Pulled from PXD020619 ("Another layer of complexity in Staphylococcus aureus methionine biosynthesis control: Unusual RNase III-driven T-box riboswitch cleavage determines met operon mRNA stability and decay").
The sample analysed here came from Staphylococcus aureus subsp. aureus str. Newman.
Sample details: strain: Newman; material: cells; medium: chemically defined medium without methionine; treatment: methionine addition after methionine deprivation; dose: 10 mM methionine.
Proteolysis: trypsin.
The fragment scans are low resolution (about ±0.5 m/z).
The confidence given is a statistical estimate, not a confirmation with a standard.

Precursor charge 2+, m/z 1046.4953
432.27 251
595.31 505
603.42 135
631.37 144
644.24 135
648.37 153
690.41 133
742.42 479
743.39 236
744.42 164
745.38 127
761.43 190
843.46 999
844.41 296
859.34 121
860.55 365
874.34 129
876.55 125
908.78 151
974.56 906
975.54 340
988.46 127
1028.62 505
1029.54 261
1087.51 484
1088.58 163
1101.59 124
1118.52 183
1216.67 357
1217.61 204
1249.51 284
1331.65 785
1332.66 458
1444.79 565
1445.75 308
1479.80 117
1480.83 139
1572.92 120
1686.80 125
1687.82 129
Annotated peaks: 432.27 (y3 +NYK(+8.01)), 595.31 (y4 +Y), 742.42 (y5 +F), 843.46 (y6 +T), 974.56 (y7 +M), 1087.51 (y8 +L), 1216.67 (y9 +E), 1331.65 (y10 +D), 1444.79 (y11 +L), 1572.92 (y12 +Q), 1686.80 (y13 +N), 908.78 (y14^2 +E), 648.37 (b5), 761.43 (b6 +L), 876.55 (b7 +D), 1118.52 (b9 +EL), 1249.51 (b10 +M), 631.37 (b5-NH3), 859.34 (b7-NH3), 988.46 (b8-NH3), 1101.59 (b9-NH3), 1479.80 (b12-H2O), 844.41 (y6 iso1), 975.54 (y7 iso1), 1088.58 (y8 iso1), 1217.61 (y9 iso1), 1332.66 (y10 iso1), 1445.75 (y11 iso1), 1687.82 (y13 iso1)
Proposed peptide: YIENQLDELMTFYNYK(+8.01)
P(correct): 0.99
Next best: none in contention
Formula: C90[13C]6H138N18[15N]2O30S
Calculated monoisotopic mass: 2090.9750 Da
Matched intensity: 80%
Bonds covered: 12 of 15
From protein: Histidine--tRNA ligase (hisS, A6QHH3)
Position in protein: 21-36
Protein's organism: Staphylococcus aureus
Observed mass: 2090.976 Da